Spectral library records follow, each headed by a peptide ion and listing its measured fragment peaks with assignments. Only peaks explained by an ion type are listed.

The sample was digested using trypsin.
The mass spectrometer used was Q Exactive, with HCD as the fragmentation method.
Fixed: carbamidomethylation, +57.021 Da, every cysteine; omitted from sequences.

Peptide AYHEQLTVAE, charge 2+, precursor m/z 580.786
[84.045, 26] "E-H2O immonium", [86.097, 100] "L/I immonium", [101.072, 16] "Q immonium", [102.056, 31] "E immonium", [110.072, 25] "H immonium", [130.051, 19] "y1-H2O", [136.076, 51] "Y immonium", [143.119, 28] "internal-VA-CO", [148.061, 82] "y1", [171.114, 34] "internal-VA"
[173.129, 13] "internal-TV-CO", [187.145, 8] "internal-LT-CO", [201.088, 18] "y2-H2O", [201.124, 20] "internal-TV", [215.140, 23] "internal-LT", [219.099, 81] "y2", [242.151, 13] "internal-QL", [301.130, 7] "internal-YH", [413.200, 15] "b7-H2O++", [422.207, 9] "b7++"
[462.736, 7] "b8-H2O++", [501.211, 13] "b4", [629.270, 19] "b5", [742.355, 23] "b6", [825.392, 47] "b7-H2O", [843.401, 25] "b7", [924.461, 25] "b8-H2O", [942.467, 18] "b8", [1013.510, 9] "b9"
Probability correct: 0.99